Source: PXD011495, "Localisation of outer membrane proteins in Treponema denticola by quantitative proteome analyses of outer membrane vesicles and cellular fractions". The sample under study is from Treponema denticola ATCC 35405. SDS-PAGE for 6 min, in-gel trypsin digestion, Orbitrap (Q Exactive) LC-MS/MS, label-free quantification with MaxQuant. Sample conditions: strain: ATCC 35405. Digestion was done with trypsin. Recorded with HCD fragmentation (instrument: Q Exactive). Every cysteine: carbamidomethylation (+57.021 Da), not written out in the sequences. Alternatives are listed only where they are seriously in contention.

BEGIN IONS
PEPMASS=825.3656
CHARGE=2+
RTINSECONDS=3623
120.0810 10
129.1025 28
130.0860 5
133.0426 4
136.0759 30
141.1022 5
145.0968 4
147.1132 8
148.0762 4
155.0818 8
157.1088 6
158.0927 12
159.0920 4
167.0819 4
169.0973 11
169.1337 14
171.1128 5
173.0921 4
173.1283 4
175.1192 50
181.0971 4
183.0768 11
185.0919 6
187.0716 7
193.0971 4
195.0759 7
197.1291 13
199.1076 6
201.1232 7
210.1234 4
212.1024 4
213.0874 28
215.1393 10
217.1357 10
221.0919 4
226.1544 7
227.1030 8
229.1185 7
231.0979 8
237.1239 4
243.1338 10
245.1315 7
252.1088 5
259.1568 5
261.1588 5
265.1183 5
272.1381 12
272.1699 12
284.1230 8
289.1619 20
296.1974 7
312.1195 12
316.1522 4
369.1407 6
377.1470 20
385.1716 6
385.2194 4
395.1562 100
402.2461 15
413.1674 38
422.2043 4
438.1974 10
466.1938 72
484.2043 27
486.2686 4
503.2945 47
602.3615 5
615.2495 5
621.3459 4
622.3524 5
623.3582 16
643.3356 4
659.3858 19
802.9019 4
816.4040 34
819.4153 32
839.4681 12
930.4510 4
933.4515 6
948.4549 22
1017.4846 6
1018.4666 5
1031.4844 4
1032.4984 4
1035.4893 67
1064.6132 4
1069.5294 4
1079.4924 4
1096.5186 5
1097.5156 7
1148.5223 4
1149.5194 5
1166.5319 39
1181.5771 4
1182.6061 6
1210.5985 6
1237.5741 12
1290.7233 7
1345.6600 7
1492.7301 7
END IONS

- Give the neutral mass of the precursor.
  It is 1648.717 Da, since (m/z − 1.00728) × 2 gives that value.

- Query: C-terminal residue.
  Arginine, symbol R.

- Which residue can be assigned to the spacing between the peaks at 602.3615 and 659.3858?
  The residue mass of glycine (G) is 57.0215, which matches the gap of 57.0243.

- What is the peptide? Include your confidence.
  {"[-17.0265]-QAETAMSECGVTLNR": "99%"}

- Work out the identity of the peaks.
  395.1562 (b4-H2O) | 466.1938 (b5-H2O) | 1035.4893 (y9) | 175.1192 (y1) | 503.2945 (y4) | 1166.5319 (y10) | 413.1674 (b4) | 819.4153 (y7) | 213.0874 (internal ET-H2O) | 484.2043 (b5) | 948.4549 (y8) | 289.1619 (y2) | 659.3858 (y6) | 402.2461 (y3) | 197.1291 (internal TL-H2O) | 272.1381 (y2-NH3) | 312.1195 (b3) | 158.0927 (y1-NH3) | 1237.5741 (y11) | 183.0768 (b2) | 215.1393 (internal TL) | 155.0818 (a2) | 284.1230 (a3) | 231.0979 (internal ET) | 201.1232 (internal VT) | 157.1088 (y1-H2O) | 385.1716 (a4) | 1017.4846 (y9-H2O) | 615.2495 (b6) | 602.3615 (y5) | 1018.4666 (y9-NH3) | 1149.5194 (y10-H2O 13C) | 1148.5223 (y10-H2O) | 930.4510 (y8-H2O) | 145.0968 (internal TA-CO) | 133.0426 (immonium C(cam)) | 486.2686 (y4-NH3) | 173.1283 (internal VT-CO) | 173.0921 (internal TA) | 385.2194 (y3-NH3)